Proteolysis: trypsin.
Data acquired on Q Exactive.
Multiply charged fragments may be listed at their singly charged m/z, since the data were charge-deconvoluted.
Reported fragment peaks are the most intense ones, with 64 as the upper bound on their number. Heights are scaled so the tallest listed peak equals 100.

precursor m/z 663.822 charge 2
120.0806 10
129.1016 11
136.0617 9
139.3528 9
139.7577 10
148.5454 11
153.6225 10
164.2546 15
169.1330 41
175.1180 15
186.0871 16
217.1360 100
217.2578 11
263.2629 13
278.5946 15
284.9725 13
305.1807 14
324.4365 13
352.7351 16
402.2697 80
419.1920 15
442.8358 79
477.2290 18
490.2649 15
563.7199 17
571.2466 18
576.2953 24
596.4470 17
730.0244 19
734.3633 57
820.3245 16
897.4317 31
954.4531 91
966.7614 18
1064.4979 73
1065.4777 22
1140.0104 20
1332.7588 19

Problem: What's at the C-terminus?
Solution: Lysine (K).

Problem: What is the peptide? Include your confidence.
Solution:
#1 IMQGYASVGDTGK (prob. 99%)

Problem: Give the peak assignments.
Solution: 129.1016 (y1-H2O); 186.0871 (int QG); 217.1360 (a2); 305.1807 (y3); 477.2290 (y5); 576.2953 (y6); 734.3633 (y8); 897.4317 (y9); 954.4531 (y10); 1064.4979 (y11-H2O); 1065.4777 (y11-NH3)

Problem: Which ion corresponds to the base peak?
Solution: m/z 217.1360 represents a2, namely the first 2 residues (IM), charge 1+, minus CO.

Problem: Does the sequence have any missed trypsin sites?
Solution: No.